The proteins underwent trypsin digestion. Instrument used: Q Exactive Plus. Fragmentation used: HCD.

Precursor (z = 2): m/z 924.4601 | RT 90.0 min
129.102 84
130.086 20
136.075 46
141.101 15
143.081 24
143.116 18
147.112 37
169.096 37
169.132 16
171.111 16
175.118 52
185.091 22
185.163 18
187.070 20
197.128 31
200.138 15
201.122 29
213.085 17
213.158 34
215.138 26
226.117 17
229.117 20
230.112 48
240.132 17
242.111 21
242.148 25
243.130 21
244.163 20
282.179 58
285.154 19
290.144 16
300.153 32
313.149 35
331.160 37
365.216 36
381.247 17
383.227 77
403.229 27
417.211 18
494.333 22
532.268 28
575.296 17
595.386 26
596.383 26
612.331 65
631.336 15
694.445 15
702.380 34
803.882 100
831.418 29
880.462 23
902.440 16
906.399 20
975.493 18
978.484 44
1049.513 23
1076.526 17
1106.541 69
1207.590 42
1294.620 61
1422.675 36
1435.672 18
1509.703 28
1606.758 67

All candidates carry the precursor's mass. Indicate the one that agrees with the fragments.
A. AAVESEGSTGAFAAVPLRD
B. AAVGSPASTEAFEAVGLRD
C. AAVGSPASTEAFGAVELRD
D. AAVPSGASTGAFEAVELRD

D fits best.

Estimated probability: 0.99
Fragment ions:
m/z 143.081: b2
m/z 230.112: internal TGA
m/z 242.111: internal PSG
m/z 242.148: b3
m/z 290.144: y2
m/z 300.153: internal EAV
m/z 313.149: internal PSGA
m/z 403.229: y3
m/z 532.268: y4
m/z 631.336: y5
m/z 702.380: y6
m/z 803.882: y16 2+
m/z 831.418: y7
m/z 978.484: y8
m/z 1049.513: y9
m/z 1106.541: y10
m/z 1207.590: y11
m/z 1294.620: y12
m/z 1422.675: y14
m/z 1509.703: y15
m/z 1606.758: y16